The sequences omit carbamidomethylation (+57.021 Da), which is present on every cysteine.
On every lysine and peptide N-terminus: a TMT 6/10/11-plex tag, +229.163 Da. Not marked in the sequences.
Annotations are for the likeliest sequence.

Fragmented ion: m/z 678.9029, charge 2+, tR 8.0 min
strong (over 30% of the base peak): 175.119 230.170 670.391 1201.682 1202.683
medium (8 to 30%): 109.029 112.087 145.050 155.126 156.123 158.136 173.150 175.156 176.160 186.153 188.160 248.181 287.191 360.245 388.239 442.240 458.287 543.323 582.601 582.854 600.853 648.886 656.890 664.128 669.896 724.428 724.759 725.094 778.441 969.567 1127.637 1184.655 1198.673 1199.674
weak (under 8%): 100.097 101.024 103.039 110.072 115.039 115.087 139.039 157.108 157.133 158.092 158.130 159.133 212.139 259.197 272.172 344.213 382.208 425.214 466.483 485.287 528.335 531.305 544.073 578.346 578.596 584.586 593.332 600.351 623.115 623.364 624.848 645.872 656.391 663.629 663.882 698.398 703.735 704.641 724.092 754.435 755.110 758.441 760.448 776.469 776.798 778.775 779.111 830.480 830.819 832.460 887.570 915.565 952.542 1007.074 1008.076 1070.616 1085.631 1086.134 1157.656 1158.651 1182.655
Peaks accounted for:
175.12	y(1)
272.17	y(2)
969.57	y(7)
1070.62	y(8)
287.19	b(1)
388.24	b(2)
485.29	b(3)
1085.63	b(7)
543.32	b(7)++
157.11	y(1)-H2O
158.09	y(1)-NH3
952.54	y(7)-NH3
259.20	a(1)
360.25	a(2)
669.90	p-H2O++
670.39	p-NH3++
698.40	internal-PGEKG
112.09	imm. R-NH3
230.17	intact tag
Leading candidate: GTPGEKGPR
Reliability: probable, 90%
Mods: only the fixed ones
Molecular formula: C53[13C]8H103N15[15N]2O17
Precursor mass error: -1.1 ppm
Bonds covered: 5 of 8
Protein match: Collagen alpha-1(XVI) chain (COL16A1, Q07092)
Location: 859-867
Protein's organism: Homo sapiens
Neutral mass: 1355.791 Da
Order not shown by the fragments: G4-G7

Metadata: Species: Homo sapiens. Sample details: run type: fraction series; material: corneal stroma tissue (surgical lenticule); clinical group: myopia; tmt channels: low myopia (3 pools) and high myopia (3 pools); fraction: fraction 11. enzyme=trypsin. The peptide ions were fragmented by HCD; the mass spectrometer was Q Exactive.